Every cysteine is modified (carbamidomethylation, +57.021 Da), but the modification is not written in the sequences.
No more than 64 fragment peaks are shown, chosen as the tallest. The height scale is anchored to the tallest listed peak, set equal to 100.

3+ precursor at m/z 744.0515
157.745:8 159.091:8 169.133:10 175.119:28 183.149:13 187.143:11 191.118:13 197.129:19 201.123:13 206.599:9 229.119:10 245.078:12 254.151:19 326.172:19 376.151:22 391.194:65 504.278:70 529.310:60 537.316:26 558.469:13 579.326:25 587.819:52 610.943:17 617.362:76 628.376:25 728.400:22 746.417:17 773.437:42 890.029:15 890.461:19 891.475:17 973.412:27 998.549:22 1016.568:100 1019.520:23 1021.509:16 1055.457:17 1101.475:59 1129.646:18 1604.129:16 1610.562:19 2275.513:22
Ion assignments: immonium W at 159.091, y1 at 175.119, a2 at 191.118, internal LS at 201.123, y3 at 391.194, y4 at 504.278, y5 at 617.362, y6-NH3 at 728.400, b8 at 973.412, y9 at 1016.568, b9 at 1101.475, y10 at 1129.646
Ranked matches:
1. AFNSHTWEQLGTLQLLSER (0.90)
Modified residues: none | Chemical formula: C99H152N28O31 | Calculated mass: 2229.1178 Da | Mass error: +6.6 ppm | Source protein: Protein ABHD14A (Abhd14a, Q922Q6) | Location: 80-98 | Organism: Mus musculus | Precursor neutral mass: 2229.133 Da

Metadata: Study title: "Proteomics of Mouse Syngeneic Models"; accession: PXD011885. Sample: Mus musculus. Experimental condition: strain: LLCsr; tumor type: lung cancer; extract: membrane-enriched fraction. Proteolysis: trypsin. For these measurements the instrument was Q Exactive and fragmentation was done by HCD.